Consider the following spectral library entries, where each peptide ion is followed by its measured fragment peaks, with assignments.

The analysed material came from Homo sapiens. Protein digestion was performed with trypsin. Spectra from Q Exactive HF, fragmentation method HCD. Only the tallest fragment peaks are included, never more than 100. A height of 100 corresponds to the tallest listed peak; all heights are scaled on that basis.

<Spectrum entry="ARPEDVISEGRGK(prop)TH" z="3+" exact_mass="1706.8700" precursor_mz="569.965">
<mz>156.08 668.34 762.91 140.11 776.91 927.47 211.12 356.20 581.29 710.33 580.29 740.88 726.39 754.90 554.63 767.90 564.29 563.96 709.33 303.24 228.15 755.40 997.49 781.42 464.24 711.37 894.45 494.25 429.22 257.13 1040.55 712.39 560.86 441.20 785.92 520.78 692.33 881.42 882.46 627.83 697.46 175.12 342.13 790.41 445.70 428.22 551.29 840.44 226.08 239.11 969.51 754.40 634.33 549.29 910.44 555.62 828.49 436.23 671.34 228.17 691.31 225.12 123.71 498.28 227.10 561.34 157.13 605.82 299.17 156.06 524.76 479.26 142.49 256.17 165.07 328.67 358.61 278.53 185.16 303.34 158.33 199.30 135.08</mz>
<rel>100 72 56 55 53 48 46 46 40 38 35 35 35 32 31 31 30 28 28 25 24 20 19 16 16 15 14 14 13 13 13 13 13 12 12 12 11 11 11 10 10 10 10 9 9 9 8 8 7 7 7 7 7 7 7 6 6 6 6 6 6 5 5 5 5 5 5 5 5 5 5 5 5 5 5 5 5 5 5 4 4 4 4</rel>
<assignment>"y1+" "b6+" "" "" "b14++" "y8+" "b2-NH3+" "y6++" "" "" "" "y13++" "b13++" "" "" "b14-H2O++" "precursor-NH3+++" "precursor-H2O+++" "" "" "b2+" "" "b9+" "b7+" "y8++" "" "" "y13+++" "" "y2+" "y9+" "" "" "int PEDV" "" "y9++" "" "" "" "y11++" "" "" "int PED" "" "" "" "" "y7+" "" "y2-H2O+" "" "" "b12++" "" "y8-NH3+" "" "" "b4-H2O+" "" "" "" "" "" "y4+" "int PE" "" "" "b11++" "" "" "" "" "" "" "" "" "" "" "" "" "" "" ""</assignment>
</Spectrum>
P(correct): 90%

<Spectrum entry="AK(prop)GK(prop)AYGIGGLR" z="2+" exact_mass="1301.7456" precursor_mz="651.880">
<mz>140.11 1047.60 806.45 735.41 256.17 572.35 175.12 402.25 143.12 313.19 239.14 568.34 129.10 990.58 217.08 213.12 759.44 330.21 858.50 270.15 187.14 171.11 738.88 242.15 681.86 244.17 110.07 426.27 330.17 639.38 497.30 869.48 157.13 634.35 185.13 573.35 140.09 185.17 303.26 203.14 215.14 126.09 1047.85 812.42 330.68 760.43 1291.76 1091.48 876.46 130.10 492.22 272.17 227.10 189.09 211.14 169.13 972.59 228.17 515.33 116.40 616.87 303.22 273.12 325.19 616.36 112.09 914.50 259.18 571.83 310.21 120.08 454.26 804.40 155.12 341.18 284.68 204.07 241.12 216.10 771.43 768.42 633.33 381.80 355.16 444.26 136.08 572.72 170.06 221.22 389.22 457.28 143.65 199.18 494.21 185.09 139.31</mz>
<rel>100 75 37 25 25 19 17 14 11 10 10 9 9 9 8 8 8 7 7 7 6 5 5 5 5 5 5 5 5 5 5 4 4 4 4 4 4 4 4 4 4 4 3 3 3 3 3 3 3 3 3 3 3 3 3 3 3 3 3 3 3 3 2 2 2 2 2 2 2 2 2 2 2 2 2 2 2 2 2 2 2 2 2 2 2 2 2 2 2 2 2 2 2 2 2 2</rel>
<assignment>"" "y10+" "y8+" "y7+" "b2+" "y6+" "y1+" "y4+" "int GI-CO" "b3+" "b2-NH3+" "b5+" "" "y9+" "" "" "" "" "" "" "" "int GI" "" "int K(prop)G" "" "" "" "int K(prop)GK(prop)" "" "" "b4+" "" "" "" "" "" "" "" "" "" "" "" "" "" "" "" "" "" "" "" "" "" "" "" "" "" "" "a2+" "y5+" "" "y11++ isotope" "" "" "" "y11++" "immonium R-NH3" "" "" "" "" "" "" "" "" "" "" "" "" "" "" "" "" "" "" "" "immonium Y" "" "" "" "" "" "" "" "" "" ""</assignment>
</Spectrum>
P(correct): 90%